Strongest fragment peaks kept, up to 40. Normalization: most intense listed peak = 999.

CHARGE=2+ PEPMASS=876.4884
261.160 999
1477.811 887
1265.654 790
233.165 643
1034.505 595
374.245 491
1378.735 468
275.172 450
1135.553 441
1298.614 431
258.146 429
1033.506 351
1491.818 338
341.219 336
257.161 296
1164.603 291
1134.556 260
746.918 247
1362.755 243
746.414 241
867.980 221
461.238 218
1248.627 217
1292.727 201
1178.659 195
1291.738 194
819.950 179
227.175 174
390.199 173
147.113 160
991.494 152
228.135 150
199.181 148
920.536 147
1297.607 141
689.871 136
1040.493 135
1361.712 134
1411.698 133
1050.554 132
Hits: no peptide assigned
Precursor neutral mass: 1750.962 Da

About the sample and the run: The sample comes from Homo sapiens. Flag immunoprecipitation-mass spectrometry was used to find proteins that interact with CDK4, seeking deubiquitinases that control CDK4 stability. HEK-293T cells were transfected with Flag-tagged CDK4 or an empty Flag vector and the anti-Flag pull-downs were compared. Recorded for this sample: strain: HEK-293T; material: cells; genotype: Flag-CDK4 overexpression; treatment: anti-Flag immunoprecipitation; time: 48 h after transfection; extract: Flag M2-agarose pull-down, SDS-PAGE. enzyme=trypsin. Measured on Orbitrap Fusion Lumos (HCD).